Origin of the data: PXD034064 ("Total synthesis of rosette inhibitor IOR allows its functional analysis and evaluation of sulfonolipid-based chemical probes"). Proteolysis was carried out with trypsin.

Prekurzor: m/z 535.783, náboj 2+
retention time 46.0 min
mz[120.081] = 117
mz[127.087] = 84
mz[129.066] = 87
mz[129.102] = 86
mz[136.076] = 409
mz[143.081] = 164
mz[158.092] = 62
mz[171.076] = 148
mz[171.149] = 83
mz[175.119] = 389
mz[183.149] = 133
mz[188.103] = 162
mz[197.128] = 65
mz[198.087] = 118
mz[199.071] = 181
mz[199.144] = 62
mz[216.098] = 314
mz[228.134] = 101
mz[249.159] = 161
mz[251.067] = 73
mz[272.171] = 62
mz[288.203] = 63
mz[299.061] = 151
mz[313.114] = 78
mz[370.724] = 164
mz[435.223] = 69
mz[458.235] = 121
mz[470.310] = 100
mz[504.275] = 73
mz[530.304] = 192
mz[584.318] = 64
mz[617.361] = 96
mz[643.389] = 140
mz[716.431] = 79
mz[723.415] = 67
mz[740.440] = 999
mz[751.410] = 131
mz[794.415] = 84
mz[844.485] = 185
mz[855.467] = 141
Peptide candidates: {"NTDPLNQLR": "99%"}
Mods: none; Elemental formula: C44H75N15O16; Theoretical neutral mass: 1069.5516 Da; Cleavages seen: 6 of 8; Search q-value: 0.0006; From protein: Uncharacterized protein (PTSG_05385, F2UA97); Species: Salpingoeca rosetta; Observed mass: 1069.551 Da; Residues the ladder does not order: N1-T2, N6-Q7
Ion assignments:
740.44 y6
175.12 y1
216.10 b2
530.30 y4
199.07 b2-17
370.72 y6^2
188.10 a2
855.47 y7
643.39 y5
198.09 b2-18
313.11 b3-18
723.42 y6-17
288.20 y2
158.09 y1-17
Probably mixed in: VQQVLESIR [z=2] - b2 228.13, y4 504.28, y5 617.36, y6 716.43, y7 844.49